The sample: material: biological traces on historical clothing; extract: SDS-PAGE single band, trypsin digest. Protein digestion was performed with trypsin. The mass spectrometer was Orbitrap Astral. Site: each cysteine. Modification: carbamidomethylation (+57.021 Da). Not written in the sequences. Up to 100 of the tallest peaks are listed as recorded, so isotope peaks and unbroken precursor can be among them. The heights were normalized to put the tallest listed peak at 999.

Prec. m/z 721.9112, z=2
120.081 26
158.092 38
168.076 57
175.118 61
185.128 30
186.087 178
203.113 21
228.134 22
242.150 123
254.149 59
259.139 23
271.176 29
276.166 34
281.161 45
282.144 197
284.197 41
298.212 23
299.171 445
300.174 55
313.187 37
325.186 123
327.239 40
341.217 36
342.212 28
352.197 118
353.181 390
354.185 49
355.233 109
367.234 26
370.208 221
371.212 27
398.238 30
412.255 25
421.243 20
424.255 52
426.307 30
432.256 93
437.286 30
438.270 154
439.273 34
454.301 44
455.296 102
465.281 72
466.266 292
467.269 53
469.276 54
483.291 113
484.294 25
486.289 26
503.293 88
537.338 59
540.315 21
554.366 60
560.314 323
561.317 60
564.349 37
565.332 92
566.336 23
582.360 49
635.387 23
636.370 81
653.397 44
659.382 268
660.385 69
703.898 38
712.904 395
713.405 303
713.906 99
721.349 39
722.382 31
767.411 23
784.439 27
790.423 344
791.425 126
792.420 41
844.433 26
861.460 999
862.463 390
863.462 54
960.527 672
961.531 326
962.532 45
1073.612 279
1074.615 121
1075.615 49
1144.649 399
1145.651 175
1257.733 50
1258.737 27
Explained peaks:
175.118  y1
276.166  y2
432.256  y4
503.293  y5
560.314  y6
659.382  y7
790.423  y8
861.460  y9
960.527  y10
1073.612  y11
1144.649  y12
1257.733  y13
186.087  b2
299.171  b3
370.208  b4
483.291  b5
582.360  b6
653.397  b7
784.439  b8
259.139  y2-NH3
844.433  y9-NH3
168.076  b2-H2O
281.161  b3-H2O
282.144  b3-NH3
352.197  b4-H2O
353.181  b4-NH3
465.281  b5-H2O
466.266  b5-NH3
564.349  b6-H2O
565.332  b6-NH3
635.387  b7-H2O
636.370  b7-NH3
767.411  b8-NH3
158.092  a2
271.176  a3
342.212  a4
455.296  a5
554.366  a6
712.904  parent-H2O++
185.128  internal LA
228.134  internal VGA
242.150  internal GLA
284.197  internal ALV
298.212  internal LAL
355.233  internal GLAL
300.174  b3 isotope
354.185  b4-NH3 isotope
371.212  b4 isotope
467.269  b5-NH3 isotope
484.294  b5 isotope
561.317  y6 isotope
566.336  b6-NH3 isotope
660.385  y7 isotope
713.405  parent-H2O++ isotope
713.906  parent-H2O++ 2nd isotope
791.425  y8 isotope
862.463  y9 isotope
863.462  y9 2nd isotope
961.531  y10 isotope
962.532  y10 2nd isotope
1074.615  y11 isotope
1075.615  y11 2nd isotope
1145.651  y12 isotope
1258.737  y13 isotope
Potential peptides:
1) QGLALVAMVGAGVTR | 99%
Precursor mass error: +0.2 ppm; Bond coverage: 12 of 14; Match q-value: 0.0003; Neutral mass: 1441.808 Da; Residues the ladder does not order: Q1-G2, G12-V13